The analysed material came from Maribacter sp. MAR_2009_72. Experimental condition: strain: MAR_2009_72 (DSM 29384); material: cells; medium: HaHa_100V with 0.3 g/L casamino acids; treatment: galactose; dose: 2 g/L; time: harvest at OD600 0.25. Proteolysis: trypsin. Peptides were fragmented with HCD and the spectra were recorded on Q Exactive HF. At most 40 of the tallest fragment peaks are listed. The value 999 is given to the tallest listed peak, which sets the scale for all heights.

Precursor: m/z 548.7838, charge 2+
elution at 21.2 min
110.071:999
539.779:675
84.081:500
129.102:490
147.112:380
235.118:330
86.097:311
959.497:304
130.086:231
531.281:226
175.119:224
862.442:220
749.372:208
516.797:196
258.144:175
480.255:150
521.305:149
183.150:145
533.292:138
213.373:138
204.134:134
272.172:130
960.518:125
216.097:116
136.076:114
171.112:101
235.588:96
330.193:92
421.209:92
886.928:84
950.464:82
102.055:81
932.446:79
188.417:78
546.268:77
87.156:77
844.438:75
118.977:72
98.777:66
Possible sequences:
1. HPLTDSGLEK (99%)
Modified residues: none
Chemical formula: C47H77N13O17
Calculated monoisotopic mass: 1095.5560 Da
Precursor mass error: -2.7 ppm
Explained intensity: 72%
Cleavages seen: 5 of 9
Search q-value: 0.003
Protein: Probable transaldolase (tal, A0A1H4TWE6)
Neutral mass: 1095.553 Da
Stretches of unproven order: T4-D5, S6-E9
Explained peaks: 147.112 [y_1+] | 533.292 [y_5+] | 749.372 [y_7+] | 862.442 [y_8+] | 959.497 [y_9+] | 480.255 [y_9++] | 235.118 [b_2+] | 950.464 [b_9+] | 129.102 [y_1-H2O+] | 130.086 [y_1-NH3+] | 258.144 [y_2-H2O+] | 844.438 [y_8-H2O+] | 330.193 [b_3-H2O+] | 546.268 [b_5-H2O+] | 932.446 [b_9-H2O+] | 539.779 [parent-H2O++] | 171.112 [internal GL] | 84.081 [imm. K-NH3] | 86.097 [imm. L/I] | 102.055 [imm. E] | 110.071 [imm. H]